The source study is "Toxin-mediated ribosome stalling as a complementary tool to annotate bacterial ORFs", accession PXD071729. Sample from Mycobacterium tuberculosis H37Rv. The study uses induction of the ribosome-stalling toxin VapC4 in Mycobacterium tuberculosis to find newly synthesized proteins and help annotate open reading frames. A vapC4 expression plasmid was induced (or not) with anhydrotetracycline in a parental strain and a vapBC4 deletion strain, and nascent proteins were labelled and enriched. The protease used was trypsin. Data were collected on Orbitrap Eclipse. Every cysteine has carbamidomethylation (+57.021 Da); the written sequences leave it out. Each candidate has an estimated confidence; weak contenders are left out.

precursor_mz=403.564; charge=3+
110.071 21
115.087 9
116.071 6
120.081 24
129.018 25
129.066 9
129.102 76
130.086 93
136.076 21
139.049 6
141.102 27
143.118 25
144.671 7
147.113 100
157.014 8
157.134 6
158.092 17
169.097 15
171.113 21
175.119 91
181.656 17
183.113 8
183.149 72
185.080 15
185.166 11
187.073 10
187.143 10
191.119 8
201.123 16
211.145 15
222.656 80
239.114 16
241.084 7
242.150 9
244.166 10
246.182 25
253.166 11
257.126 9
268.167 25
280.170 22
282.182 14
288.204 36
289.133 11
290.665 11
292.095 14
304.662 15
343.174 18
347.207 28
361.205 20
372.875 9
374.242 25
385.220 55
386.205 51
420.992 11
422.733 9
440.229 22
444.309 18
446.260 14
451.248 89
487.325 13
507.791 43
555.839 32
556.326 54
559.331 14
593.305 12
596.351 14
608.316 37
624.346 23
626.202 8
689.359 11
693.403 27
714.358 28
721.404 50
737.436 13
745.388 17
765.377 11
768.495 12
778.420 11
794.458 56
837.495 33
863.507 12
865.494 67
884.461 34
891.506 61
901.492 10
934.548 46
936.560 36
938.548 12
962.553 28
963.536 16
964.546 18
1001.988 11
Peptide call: PPIGLGDDLRR, 99%
Chemical formula: C52H89N17O16
Explained intensity: 24%
Bond coverage: 6 of 10
Protein match: Probable acetyl-CoA acyltransferase FadA2 (3-ketoacyl-CoA thiolase) (Beta-ketothiolase) (fadA2, O86361)
Annotation: 158.092 [y1-NH3], 175.119 [y1], 222.656 [y3 2+], 268.167 [int PIG], 280.170 [y4 2+], 347.207 [b4-H2O], 385.220 [int DLR], 422.733 [y7 2+], 444.309 [y3], 451.248 [y8 2+], 507.791 [y9 2+], 559.331 [y4], 714.358 [y6-NH3], 765.377 [b8], 884.461 [y8-NH3], 901.492 [y8]